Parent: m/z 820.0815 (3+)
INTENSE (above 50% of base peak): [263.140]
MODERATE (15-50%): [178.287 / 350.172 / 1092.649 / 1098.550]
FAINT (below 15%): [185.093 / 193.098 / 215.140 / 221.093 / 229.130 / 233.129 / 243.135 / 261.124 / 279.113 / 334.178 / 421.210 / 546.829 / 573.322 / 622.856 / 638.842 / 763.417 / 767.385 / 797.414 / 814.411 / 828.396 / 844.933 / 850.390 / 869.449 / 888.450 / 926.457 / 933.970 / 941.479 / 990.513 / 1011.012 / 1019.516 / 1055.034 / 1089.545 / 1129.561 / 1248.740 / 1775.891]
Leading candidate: GYLSPYFINKPETGAVELESPF
Estimated confidence: 90%
Not ruled out: none in contention
Formula: C116H168N24O35; Matched intensity: 70%; Cleavages seen: 10 of 21; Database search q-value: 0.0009; Neutral mass: 2457.223 Da
What each peak is: int SP (185.093), a2 (193.098), int EL-CO (215.140), b2 (221.093), int PY-CO (233.129), int EL (243.135), int PY (261.124), y2 (263.140), b3 (334.178), y3 (350.172), b4 (421.210), int PYFINK (763.417), prec-NH3(3+) (814.411), b7 (828.396), b16(2+) (869.449), b17(2+) (933.970), b8 (941.479), b18(2+) (990.513), y18(2+) (1019.516), b19(2+) (1055.034), b20-H2O(2+) (1089.545), b20(2+) (1098.550)

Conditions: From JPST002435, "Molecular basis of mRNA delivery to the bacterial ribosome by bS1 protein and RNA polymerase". The sample material stems from Escherichia coli. For digestion, trypsin was used. Fragmentation by HCD; spectra measured on Orbitrap Fusion Lumos.